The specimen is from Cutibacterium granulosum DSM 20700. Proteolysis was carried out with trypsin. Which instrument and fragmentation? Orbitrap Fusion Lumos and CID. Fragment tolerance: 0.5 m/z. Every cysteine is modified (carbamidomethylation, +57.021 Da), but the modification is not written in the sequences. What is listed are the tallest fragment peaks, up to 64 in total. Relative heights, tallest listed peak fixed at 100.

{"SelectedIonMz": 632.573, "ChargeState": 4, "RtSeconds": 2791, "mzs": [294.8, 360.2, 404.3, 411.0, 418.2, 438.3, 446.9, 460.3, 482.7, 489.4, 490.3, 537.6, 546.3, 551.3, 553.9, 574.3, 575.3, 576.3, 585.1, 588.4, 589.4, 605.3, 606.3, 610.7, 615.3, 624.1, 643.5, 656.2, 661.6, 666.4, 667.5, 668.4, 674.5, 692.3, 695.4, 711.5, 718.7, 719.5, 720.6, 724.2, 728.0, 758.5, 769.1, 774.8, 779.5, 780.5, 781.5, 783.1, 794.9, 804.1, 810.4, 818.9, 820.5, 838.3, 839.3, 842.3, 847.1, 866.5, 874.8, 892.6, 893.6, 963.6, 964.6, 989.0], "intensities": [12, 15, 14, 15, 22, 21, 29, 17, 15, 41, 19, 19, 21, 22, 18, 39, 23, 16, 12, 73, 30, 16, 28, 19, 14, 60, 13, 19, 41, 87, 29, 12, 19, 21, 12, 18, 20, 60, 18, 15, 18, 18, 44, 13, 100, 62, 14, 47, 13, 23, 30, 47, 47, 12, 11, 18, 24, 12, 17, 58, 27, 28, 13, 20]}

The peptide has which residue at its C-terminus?
Lysine, written K.

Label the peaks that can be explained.
438.3  y3+
551.3  y4+
666.4  y5+
779.5  y6+
892.6  y7+
963.6  y8+
711.5  y12++
769.1  y13++
847.1  y15++
418.2  b7++
553.9  b10++
661.6  b12++
783.1  b14++
989.0  b18++
588.4  b11-H2O++
446.9  b8++ or y7++
667.5  y5+ iso1
780.5  y6+ iso1
893.6  y7+ iso1
964.6  y8+ iso1

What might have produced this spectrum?
[Gln->pyro-Glu]-QTLEKDHGVDSQDQALLDIYKK [near certain, 99%]

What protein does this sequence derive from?
DNA-directed RNA polymerase subunit beta (rpoB, U1GE03), residues 247 to 268.

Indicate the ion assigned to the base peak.
The m/z 779.5 peak is y6+, meaning the last 6 residues (LDIYKK), charge 1+.

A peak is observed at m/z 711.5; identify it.
The identity of the m/z 711.5 peak is y12++: the last 12 residues (SQDQALLDIYKK), charge 2+.